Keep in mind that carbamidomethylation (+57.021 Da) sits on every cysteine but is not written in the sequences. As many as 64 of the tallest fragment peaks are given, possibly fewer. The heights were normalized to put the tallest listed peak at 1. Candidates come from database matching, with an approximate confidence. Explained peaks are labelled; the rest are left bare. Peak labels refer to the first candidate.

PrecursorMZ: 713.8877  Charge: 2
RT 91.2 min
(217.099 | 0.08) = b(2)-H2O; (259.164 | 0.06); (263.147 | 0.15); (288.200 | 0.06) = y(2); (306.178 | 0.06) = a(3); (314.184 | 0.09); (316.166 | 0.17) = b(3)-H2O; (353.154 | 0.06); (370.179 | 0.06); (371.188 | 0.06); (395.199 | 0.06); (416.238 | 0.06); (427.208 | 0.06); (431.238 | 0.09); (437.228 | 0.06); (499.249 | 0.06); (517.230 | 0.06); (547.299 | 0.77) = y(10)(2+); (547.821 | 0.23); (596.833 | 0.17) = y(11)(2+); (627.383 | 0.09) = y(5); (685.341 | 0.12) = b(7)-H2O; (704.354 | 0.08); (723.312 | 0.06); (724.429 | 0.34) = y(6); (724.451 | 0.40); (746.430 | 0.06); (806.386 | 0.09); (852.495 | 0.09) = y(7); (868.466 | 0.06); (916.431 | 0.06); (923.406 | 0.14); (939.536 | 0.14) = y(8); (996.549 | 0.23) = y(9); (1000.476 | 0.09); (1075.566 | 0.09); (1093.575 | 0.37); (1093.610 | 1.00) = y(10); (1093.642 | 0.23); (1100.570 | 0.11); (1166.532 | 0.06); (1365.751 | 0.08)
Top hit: FSVPGSQPPLELR
Chance of being right: 99%
Modifications: none
Molecular formula: C65H103N17O19
Calculated mass: 1425.7616 Da
Precursor error: -0.5 ppm
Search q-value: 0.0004
Source protein: Pcd6 interacting protein (D915_001963, A0A4E0S286)
Location: 1515-1527
Species: Fasciola hepatica
Measured neutral mass: 1425.761 Da
Order not shown by the fragments: F1-S2, P9-E11, L12-R13

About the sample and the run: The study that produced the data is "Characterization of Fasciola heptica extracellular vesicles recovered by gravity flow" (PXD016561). Sample origin: Fasciola hepatica. Sample conditions: material: extracellular vesicles from excretory-secretory products; time: adult stage, 5 h culture; extract: gravity flow dialysis isolation. The sample was digested using trypsin.